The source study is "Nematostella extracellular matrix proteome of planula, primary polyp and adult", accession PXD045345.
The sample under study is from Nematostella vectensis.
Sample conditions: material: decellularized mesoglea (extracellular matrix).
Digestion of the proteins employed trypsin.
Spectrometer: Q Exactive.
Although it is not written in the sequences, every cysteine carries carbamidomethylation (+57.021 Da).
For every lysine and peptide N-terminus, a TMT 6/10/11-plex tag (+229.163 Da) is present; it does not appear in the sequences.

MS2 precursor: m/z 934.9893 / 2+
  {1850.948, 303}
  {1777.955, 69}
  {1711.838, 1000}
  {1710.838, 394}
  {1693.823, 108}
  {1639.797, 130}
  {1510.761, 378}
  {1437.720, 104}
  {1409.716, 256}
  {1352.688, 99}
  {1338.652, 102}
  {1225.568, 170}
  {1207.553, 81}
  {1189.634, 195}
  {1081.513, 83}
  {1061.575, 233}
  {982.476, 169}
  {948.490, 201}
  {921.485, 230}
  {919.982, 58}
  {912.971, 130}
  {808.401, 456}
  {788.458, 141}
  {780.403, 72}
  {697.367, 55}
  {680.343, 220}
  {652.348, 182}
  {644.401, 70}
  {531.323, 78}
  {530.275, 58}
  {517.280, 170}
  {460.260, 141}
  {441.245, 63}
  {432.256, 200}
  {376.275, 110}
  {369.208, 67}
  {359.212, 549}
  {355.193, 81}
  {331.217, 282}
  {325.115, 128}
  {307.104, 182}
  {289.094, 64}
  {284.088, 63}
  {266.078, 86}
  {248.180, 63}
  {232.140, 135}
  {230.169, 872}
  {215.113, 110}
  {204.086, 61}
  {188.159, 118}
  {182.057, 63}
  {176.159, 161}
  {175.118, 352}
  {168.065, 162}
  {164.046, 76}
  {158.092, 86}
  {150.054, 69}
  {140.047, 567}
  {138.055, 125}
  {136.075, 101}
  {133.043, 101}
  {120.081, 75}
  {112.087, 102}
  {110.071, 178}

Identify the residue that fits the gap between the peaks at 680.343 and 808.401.
Gap 128.058: glutamine (Q), residue mass 128.059.

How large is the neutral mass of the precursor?
Take the m/z, subtract 1.00728, multiply what remains by 2, and you get 1867.964 Da.

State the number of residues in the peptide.
15 amino acid residues.

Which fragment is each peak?
m/z 175.118: y1
m/z 232.140: y2
m/z 432.256: y4
m/z 531.323: y5
m/z 644.401: y6
m/z 788.458: y8
m/z 948.490: y9
m/z 1061.575: y10
m/z 1189.634: y11
m/z 1352.688: y12
m/z 1409.716: y13
m/z 1510.761: y14
m/z 359.212: b1
m/z 460.260: b2
m/z 517.280: b3
m/z 680.343: b4
m/z 808.401: b5
m/z 921.485: b6
m/z 1081.513: b7
m/z 1225.568: b9
m/z 1338.652: b10
m/z 1437.720: b11
m/z 158.092: y1-NH3
m/z 215.113: y2-NH3
m/z 1207.553: b9-H2O
m/z 331.217: a1
m/z 652.348: a4
m/z 780.403: a5
m/z 112.087: Imm-R-NH3
m/z 133.043: Imm-C(cam)
m/z 136.075: Imm-Y
m/z 230.169: tag ion

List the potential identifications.
ETGYQLCGSLVSLGR (confidence 0.99)

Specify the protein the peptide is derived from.
Uncharacterized protein (NEMVEDRAFT_v1g222046, A7T431), residues 250 to 264.

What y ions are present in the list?
y1, y2, y4, y5, y6, y8, y9, y10, y11, y12, y13 and y14.

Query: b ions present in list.
b1, b2, b3, b4, b5, b6, b7, b9, b10 and b11.